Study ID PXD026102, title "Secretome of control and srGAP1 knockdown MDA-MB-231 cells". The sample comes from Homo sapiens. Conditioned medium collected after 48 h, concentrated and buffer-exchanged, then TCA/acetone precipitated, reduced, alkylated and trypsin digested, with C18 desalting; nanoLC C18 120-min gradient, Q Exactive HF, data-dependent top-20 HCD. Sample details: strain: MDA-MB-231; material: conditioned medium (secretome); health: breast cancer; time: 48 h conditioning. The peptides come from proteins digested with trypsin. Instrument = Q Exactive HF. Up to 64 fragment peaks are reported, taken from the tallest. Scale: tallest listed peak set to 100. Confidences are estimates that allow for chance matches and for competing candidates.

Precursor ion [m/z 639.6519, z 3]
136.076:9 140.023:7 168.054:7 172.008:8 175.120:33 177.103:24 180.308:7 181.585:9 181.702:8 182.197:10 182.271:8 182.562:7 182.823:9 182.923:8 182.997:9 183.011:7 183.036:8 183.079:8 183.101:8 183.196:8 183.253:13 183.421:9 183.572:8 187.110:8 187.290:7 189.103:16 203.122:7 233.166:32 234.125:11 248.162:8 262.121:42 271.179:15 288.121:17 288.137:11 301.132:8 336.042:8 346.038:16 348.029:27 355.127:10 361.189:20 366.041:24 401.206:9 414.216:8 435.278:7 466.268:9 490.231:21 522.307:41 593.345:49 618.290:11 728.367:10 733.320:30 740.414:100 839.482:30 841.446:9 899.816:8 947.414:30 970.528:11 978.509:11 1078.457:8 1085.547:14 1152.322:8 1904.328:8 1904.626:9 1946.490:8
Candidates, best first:
- [Carbamidomethyl]-FGVEQDVDMVFASFIR, likely, 75%
- something unlisted, long shot, 25%
Observed mass: 1915.934 Da
Interpreted peaks:
136.076 9 ?
140.023 7 ?
168.054 7 ?
172.008 8 ?
175.120 33 y1
177.103 24 a1
180.308 7 ?
181.585 9 ?
181.702 8 ?
182.197 10 ?
182.271 8 ?
182.562 7 ?
182.823 9 ?
182.923 8 ?
182.997 9 ?
183.011 7 ?
183.036 8 ?
183.079 8 ?
183.101 8 ?
183.196 8 ?
183.253 13 ?
183.421 9 ?
183.572 8 ?
187.110 8 ?
187.290 7 ?
189.103 16 ?
203.122 7 ?
233.166 32 ?
234.125 11 a2
248.162 8 ?
262.121 42 b2
271.179 15 y2-NH3
288.121 17 ?
288.137 11 ?
301.132 8 ?
336.042 8 ?
346.038 16 ?
348.029 27 ?
355.127 10 ?
361.189 20 b3
366.041 24 ?
401.206 9 ?
414.216 8 ?
435.278 7 y3
466.268 9 ?
490.231 21 b4
522.307 41 y4
593.345 49 y5
618.290 11 b5
728.367 10 ?
733.320 30 b6
740.414 100 y6
839.482 30 y7
841.446 9 ?
899.816 8 ?
947.414 30 b8
970.528 11 y8
978.509 11 ?
1078.457 8 b9
1085.547 14 y9
1152.322 8 ?
1904.328 8 ?
1904.626 9 ?
1946.490 8 ?